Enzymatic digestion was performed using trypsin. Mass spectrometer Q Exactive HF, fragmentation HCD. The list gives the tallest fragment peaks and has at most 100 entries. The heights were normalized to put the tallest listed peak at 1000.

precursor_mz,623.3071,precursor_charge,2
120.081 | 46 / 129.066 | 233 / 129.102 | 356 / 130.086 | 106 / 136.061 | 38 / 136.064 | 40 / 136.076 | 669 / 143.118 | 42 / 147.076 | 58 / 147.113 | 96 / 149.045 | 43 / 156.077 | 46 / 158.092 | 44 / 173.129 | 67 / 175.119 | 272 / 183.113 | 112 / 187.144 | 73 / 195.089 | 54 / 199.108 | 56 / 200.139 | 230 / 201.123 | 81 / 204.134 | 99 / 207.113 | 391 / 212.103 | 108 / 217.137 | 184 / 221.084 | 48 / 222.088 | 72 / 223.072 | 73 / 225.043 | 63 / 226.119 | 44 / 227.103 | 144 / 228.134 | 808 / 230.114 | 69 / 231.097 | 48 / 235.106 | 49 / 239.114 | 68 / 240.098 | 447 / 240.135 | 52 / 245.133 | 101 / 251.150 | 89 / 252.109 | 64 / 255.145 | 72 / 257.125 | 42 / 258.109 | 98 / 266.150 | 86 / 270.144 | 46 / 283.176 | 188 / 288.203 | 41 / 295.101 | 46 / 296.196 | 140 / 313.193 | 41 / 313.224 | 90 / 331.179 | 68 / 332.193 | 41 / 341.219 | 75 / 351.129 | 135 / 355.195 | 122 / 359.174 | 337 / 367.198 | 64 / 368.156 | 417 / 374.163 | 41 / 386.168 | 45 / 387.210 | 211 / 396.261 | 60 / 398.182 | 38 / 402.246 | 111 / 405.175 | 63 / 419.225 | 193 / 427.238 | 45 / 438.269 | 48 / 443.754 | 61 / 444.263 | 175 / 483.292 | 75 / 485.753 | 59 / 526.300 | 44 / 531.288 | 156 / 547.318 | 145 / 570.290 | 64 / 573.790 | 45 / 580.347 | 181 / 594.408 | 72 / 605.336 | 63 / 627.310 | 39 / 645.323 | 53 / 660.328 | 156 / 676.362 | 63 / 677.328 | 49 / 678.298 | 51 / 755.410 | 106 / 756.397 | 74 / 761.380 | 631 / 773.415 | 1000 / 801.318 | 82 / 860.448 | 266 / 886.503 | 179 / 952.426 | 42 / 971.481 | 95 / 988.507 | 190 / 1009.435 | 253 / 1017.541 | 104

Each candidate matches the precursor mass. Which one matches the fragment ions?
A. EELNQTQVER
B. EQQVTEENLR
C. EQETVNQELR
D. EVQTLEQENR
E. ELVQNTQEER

Answer B: EQQVTEENLR. Matched fragment ions of the b and y series: 2 for A, 10 for B, 4 for C, 1 for D and 1 for E.

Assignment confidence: confident
Fragment annotation:
761.380  y6+
240.098  b2-H2O+
368.156  b3-H2O+
175.119  y1+
860.448  y7+
988.507  y8+
660.328  y5+
531.288  y4+
402.246  y3+
258.109  b2+
971.481  y8-NH3+
230.114  a2+
485.753  y8-H2O++
386.168  b3+
158.092  y1-NH3+
288.203  y2+